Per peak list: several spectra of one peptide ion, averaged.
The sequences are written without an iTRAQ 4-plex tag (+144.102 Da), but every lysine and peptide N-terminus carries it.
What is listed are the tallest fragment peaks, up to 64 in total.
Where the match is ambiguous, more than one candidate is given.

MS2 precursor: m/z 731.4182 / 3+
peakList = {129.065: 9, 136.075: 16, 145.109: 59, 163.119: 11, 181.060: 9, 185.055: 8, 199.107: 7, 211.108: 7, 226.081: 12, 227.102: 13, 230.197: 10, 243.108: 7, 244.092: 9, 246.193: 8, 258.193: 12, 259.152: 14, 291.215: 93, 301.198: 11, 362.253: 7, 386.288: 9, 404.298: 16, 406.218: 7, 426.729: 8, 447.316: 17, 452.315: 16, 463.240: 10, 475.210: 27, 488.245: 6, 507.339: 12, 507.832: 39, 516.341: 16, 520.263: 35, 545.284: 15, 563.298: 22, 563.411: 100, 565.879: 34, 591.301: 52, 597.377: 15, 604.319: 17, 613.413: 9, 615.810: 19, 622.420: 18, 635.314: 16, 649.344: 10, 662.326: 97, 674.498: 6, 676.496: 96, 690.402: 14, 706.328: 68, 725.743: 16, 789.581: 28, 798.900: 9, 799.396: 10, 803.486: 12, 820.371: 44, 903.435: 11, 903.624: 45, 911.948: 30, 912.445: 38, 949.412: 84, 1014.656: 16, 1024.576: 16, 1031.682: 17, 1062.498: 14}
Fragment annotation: y1+ +K at 291.22, y2+ +K at 563.41, y3+ +L at 676.50, y4+ +I at 789.58, y5+ +N at 903.62, y5++ at 452.32, y6+ +Q at 1031.68, y6++ at 516.34, y7++ +V at 565.88, y8++ +I at 622.42, b1+ +N at 259.15, b2+ +F at 406.22, b3+ +G at 463.24, b4+ +G at 520.26, b5+ +A at 591.30, b6+ +D at 706.33, b7+ +N at 820.37, b8+ +E at 949.41, b9+ +I at 1062.50, y6-NH3+ at 1014.66, y6-NH3++ at 507.83, a5+ at 563.30, prec-NH3+++ at 725.74, int GA at 129.07, int NE-H2O at 226.08, int QN at 243.11, int NE at 244.09, int LK at 386.29, int NILK at 613.41, cleaved tag at 145.11
Ranked matches:
  NFGGADNEIVQNILKK, probability 0.99
Mods: only the fixed ones
Formula: C89[13C]9H162N25[15N]3O28
Monoisotopic mass: 2191.2326 Da
Intensity explained: 65%
Bond coverage: 15 of 15
Residues the ladder does not order: none

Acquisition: The analysed material came from Plasmodium falciparum. Precursor fragmentation: HCD.